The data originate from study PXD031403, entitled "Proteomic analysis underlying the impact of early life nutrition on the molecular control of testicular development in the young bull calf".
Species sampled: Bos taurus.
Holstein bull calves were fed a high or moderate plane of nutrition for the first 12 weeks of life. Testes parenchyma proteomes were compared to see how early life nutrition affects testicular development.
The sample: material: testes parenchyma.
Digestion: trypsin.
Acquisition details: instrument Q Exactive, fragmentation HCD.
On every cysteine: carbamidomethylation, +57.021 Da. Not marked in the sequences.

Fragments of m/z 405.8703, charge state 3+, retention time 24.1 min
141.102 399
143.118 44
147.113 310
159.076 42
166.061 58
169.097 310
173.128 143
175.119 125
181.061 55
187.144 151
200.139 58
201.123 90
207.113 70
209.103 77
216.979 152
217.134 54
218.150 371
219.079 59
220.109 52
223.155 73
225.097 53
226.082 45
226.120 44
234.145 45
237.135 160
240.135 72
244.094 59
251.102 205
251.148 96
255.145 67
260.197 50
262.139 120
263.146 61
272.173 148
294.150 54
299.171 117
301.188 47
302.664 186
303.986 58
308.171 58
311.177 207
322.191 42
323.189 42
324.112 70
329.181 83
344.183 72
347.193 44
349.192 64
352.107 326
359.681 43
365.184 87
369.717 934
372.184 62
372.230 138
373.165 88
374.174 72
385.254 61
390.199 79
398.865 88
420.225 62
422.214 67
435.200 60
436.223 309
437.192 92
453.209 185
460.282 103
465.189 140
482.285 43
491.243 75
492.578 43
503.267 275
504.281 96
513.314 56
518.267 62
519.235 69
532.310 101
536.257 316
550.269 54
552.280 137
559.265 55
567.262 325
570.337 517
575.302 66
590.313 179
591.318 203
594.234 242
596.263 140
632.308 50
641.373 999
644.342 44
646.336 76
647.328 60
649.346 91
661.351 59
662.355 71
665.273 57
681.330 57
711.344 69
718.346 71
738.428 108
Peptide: VAHNNLMAM[Oxidation]AK
ID confidence: 0.75
Not ruled out: VAHNNLM[Oxidation]AMAK - 0.25
Identified fragments (top candidate): 143.118 a2, 147.113 y1, 200.139 y2-H2O, 201.123 y2-NH3, 218.150 y2, 301.188 y3-CH4SO, 308.171 b3, 365.184 y3, 422.214 b4, 436.223 y4, 503.267 y5-CH4SO, 519.235 b5-NH3, 536.257 b5, 567.262 y5, 632.308 b6-NH3, 649.346 b6
Probably co-isolated: APAGQLPR (2+), giving 169.097 b2, 175.119 y1, 240.135 b3, 272.173 y2, 385.254 y3, 513.314 y4, 570.337 y5, 641.373 y6, 738.428 y7